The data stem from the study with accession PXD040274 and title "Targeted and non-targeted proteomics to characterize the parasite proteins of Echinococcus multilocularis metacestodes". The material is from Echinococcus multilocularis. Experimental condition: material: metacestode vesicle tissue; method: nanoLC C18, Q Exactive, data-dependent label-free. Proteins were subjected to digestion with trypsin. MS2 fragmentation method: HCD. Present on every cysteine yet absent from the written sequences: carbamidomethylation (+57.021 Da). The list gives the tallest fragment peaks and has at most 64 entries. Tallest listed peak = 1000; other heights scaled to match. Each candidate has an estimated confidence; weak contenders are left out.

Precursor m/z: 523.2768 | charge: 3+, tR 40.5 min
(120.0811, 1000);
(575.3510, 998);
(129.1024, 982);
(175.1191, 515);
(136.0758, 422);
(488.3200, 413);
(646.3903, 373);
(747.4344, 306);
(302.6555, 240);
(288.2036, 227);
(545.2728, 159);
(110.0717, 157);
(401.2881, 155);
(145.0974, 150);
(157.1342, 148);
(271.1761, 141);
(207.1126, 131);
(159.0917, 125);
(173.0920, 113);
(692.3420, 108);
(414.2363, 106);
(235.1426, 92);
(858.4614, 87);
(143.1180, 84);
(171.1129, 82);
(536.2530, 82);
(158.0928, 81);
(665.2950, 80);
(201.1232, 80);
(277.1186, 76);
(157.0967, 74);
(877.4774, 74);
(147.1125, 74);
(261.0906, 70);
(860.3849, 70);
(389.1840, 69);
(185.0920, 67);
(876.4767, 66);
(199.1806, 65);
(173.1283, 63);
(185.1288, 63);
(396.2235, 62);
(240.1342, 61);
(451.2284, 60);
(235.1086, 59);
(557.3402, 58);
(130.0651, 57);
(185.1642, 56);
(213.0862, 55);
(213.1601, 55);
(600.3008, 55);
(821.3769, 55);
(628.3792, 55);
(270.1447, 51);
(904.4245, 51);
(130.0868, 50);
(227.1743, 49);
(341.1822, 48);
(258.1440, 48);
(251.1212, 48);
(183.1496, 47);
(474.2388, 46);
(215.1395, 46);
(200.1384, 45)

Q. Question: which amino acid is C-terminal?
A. Arginine, symbol R.

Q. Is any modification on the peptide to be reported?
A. No, nothing to report.

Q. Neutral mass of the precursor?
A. The expression (m/z − 1.00728) × 3 evaluates to 1566.809 Da.

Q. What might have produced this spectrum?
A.
#1 GVKEMFETASSILR - high, 99%

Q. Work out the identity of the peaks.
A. {"immonium F": 120.0811, "a2": 129.1024, "int. TA-CO": 145.0974, "b2": 157.0967, "y1-NH3": 158.0928, "int. TA": 173.0920, "int. SI-CO": 173.1283, "y1": 175.1191, "int. IL-CO": 199.1806, "int. SI": 201.1232, "int. IL": 227.1743, "int. KE-H2O": 240.1342, "int. KE": 258.1440, "int. EM": 261.0906, "y2-NH3": 271.1761, "int. FE": 277.1186, "y2": 288.2036, "int. KEM": 389.1840, "b4-H2O": 396.2235, "y3": 401.2881, "b4": 414.2363, "y4": 488.3200, "int. KEMF": 536.2530, "b5": 545.2728, "y5-H2O": 557.3402, "y5": 575.3510, "y6-H2O": 628.3792, "y6": 646.3903, "b6": 692.3420, "y7": 747.4344, "b7": 821.3769, "y8-H2O": 858.4614, "y8": 876.4767, "b8-H2O": 904.4245}

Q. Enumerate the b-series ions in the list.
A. b2, b4, b5, b6 and b7.

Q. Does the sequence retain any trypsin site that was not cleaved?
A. Total missed: 1 (after K3).